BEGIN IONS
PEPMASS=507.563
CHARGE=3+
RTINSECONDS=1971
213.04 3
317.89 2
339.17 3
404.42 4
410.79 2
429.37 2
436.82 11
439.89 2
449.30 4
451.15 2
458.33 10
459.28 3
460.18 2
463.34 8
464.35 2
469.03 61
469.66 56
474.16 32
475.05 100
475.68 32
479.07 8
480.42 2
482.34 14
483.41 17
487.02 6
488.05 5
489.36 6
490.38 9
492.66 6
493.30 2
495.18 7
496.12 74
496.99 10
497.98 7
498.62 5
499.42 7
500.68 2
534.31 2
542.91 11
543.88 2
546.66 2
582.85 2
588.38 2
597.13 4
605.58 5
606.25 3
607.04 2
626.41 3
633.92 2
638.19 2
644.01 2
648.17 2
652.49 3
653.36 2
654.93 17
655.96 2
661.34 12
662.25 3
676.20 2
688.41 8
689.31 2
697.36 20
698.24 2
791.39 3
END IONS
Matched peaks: y4 429.37; y10 2+ 542.91; y11 2+ 626.41; y12 2+ 654.93; y13 3+ 469.66; b2 213.04; b9 2+ 482.34; b4-H3PO4 339.17; parent-H3PO4 3+ 475.05
Match: DPGS[Phospho]PRGSEEPGKK (likely) or DPGSPRGS[Phospho]EEPGKK (unlikely)
The site of the modification is ambiguous.
Source protein: Arf-GAP with GTPase, ANK repeat and PH domain-containing protein 2 (Agap2, Q3UHD9) | Location: 51-64

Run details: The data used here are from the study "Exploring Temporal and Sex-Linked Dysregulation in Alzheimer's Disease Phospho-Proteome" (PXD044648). Source organism: Mus musculus. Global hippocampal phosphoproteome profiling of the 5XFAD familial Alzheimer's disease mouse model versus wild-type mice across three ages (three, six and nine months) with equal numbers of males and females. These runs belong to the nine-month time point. Sample details: material: hippocampus; time: 9 months of age; extract: TiO2-enriched phosphopeptides. Enzyme used for proteolysis: trypsin. MS/MS on LTQ Orbitrap Elite, fragmentation by CID. Low-resolution MS/MS; allow 0.5 m/z on fragment masses.